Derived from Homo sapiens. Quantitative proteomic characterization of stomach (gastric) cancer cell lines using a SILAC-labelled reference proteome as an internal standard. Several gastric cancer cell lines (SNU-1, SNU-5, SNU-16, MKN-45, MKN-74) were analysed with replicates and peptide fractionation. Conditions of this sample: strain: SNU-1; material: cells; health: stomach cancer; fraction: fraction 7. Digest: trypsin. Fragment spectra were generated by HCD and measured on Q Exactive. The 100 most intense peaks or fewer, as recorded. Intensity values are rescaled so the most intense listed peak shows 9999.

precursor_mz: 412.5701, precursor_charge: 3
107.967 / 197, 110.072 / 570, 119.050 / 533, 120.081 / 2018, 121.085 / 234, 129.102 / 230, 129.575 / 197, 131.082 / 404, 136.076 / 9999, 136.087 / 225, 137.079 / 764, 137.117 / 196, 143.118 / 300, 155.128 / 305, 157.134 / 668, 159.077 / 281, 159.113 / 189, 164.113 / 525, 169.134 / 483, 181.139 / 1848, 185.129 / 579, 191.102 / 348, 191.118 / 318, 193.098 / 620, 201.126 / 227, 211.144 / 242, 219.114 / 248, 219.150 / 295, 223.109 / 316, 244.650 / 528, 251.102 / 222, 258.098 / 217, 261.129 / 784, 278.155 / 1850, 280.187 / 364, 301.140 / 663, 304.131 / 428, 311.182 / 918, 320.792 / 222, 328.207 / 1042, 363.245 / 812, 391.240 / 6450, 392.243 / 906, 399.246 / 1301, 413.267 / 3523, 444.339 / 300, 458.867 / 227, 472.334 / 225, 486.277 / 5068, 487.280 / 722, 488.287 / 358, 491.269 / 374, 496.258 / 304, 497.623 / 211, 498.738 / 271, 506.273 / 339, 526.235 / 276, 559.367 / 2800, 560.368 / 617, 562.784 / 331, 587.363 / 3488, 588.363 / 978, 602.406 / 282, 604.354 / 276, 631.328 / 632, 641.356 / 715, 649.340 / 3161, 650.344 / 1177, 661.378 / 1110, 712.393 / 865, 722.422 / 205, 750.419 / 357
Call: DR[Label:13C(6)]IPVYSAFR[Label:13C(6)] (prob. 0.99)
Mods: a heavy SILAC label on R2 and a heavy SILAC label on R10; Elemental formula: C44[13C]12H86N16O15; Calculated monoisotopic mass: 1234.6861 Da; Intensity explained: 74%; Protein's organism: Homo sapiens; Observed mass: 1234.688 Da; Residues whose order the peaks leave open: D1-R2
Interpreted peaks: 181.139 = y1; 328.207 = y2; 399.246 = y3; 486.277 = y4; 649.340 = y5; 278.155 = b2; 391.240 = b3; 244.650 = b4^2+; 587.363 = b5; 750.419 = b6; 164.113 = y1-17; 311.182 = y2-17; 631.328 = y5-18; 261.129 = b2-17; 363.245 = a3; 559.367 = a5; 131.082 = int(SA-28); 159.077 = int(SA); 191.118 = int(AF-28); 211.144 = int(IP); 219.114 = int(AF); 223.109 = int(YS-28); 251.102 = int(YS); 472.334 = int(R[Label:13C(6)]IPV); 120.081 = immonium F; 136.076 = immonium Y; 121.085 = immonium F isotope; 137.079 = immonium Y isotope; 392.243 = b3 isotope; 487.280 = y4 isotope; 488.287 = y4 2nd isotope; 560.368 = a5 isotope; 588.363 = b5 isotope; 650.344 = y5 isotope